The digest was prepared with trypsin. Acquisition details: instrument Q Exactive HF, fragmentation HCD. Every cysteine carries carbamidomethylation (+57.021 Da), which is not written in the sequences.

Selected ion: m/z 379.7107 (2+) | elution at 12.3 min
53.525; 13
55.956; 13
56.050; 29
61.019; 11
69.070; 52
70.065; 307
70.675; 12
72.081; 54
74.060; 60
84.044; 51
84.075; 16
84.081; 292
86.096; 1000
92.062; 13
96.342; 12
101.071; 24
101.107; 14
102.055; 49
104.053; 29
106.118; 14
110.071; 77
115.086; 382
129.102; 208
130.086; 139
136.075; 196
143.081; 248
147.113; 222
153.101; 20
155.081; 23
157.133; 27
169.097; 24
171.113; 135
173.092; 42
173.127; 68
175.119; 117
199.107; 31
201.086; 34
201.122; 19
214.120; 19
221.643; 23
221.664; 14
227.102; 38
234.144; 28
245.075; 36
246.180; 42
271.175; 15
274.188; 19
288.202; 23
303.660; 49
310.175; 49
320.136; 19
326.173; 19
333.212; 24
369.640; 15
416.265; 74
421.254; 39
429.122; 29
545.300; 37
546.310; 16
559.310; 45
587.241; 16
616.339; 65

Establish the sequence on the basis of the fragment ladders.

Precursor m/z 379.7107 at 2+ works out to 757.407 Da neutral mass.

The y-ion series, read from the C-terminus, with a start of 19.018 (water plus a proton):
y1 175.119: +156.101 = R
y2 288.202: +113.083 = L/I
y3 416.265: +128.063 = Q
y4 545.300: +129.035 = E
y5 616.339: +71.039 = A
The gap from the last y ion to the whole peptide (MH+) is 142.08, which corresponds to tentatively A + A

For the b series, read from the N-terminus and start from a proton (1.007):
b2 143.081: +142.074 = tentatively A + A
b3 214.120: +71.039 = A

Sequence with mass gaps: [142.074 Da]AEQLR. L is written for L/I.

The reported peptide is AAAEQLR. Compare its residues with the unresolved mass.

- AA: calculated 142.074, observed 142.074
Peptide mass: 757.408 Da (calculated).

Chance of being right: 0.90
Assignments:
- immonium E-H2O, 84.044
- immonium L/I, 86.096
- immonium Q, 101.071
- immonium E, 102.055
- a2, 115.086
- b2, 143.081
- int AE-CO, 173.092
- y1, 175.119
- int AE, 201.086
- b3, 214.120
- y2-NH3, 271.175
- y2, 288.202
- y3, 416.265
- y4, 545.300
- y5, 616.339